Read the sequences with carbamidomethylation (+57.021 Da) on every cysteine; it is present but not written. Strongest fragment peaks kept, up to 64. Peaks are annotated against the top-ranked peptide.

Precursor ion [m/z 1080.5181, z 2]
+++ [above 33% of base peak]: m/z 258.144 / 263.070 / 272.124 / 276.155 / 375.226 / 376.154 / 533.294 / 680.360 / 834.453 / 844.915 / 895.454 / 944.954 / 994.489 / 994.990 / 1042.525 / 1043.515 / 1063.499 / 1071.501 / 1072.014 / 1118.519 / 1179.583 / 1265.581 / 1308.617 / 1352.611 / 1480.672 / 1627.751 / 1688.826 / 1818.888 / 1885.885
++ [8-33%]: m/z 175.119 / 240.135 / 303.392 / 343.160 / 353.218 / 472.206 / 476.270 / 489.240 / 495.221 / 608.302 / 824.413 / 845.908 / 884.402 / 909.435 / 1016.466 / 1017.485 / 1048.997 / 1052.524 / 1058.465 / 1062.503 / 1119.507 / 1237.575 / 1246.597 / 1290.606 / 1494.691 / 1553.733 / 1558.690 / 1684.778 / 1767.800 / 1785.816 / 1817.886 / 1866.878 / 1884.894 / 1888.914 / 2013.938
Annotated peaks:
y2	276.155
y3	375.226
y4	476.270
y5	533.294
y6	680.360
y8	895.454
y9	1042.525
y10	1179.583
y11	1308.617
y15	1688.826
y15²⁺	844.915
y16	1817.886
y16²⁺	909.435
y17	1888.914
y17²⁺	944.954
y18²⁺	994.489
b3	272.124
b4	343.160
b5	472.206
b11	1118.519
b12	1265.581
b13	1352.611
b14	1480.672
b15	1627.751
b16	1684.778
b17	1785.816
b18	1884.894
b19	2013.938
y2-H2O	258.144
y11-H2O	1290.606
b17-H2O	1767.800
b17-H2O²⁺	884.402
b18-H2O	1866.878
p-H2O²⁺	1071.501
p-NH3²⁺	1072.014
y18²⁺ iso1	994.990
y16 iso1	1818.888
b18 iso1	1885.885
Best match: GDVAEGD(-h2o)LIEHFSQFGTVEK
Probability: 80%
Could also be: none
Observed mass: 2159.022 Da

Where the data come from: Sample source (organism): Homo sapiens. Digested with trypsin. Recorded with HCD fragmentation (instrument: Q Exactive HF).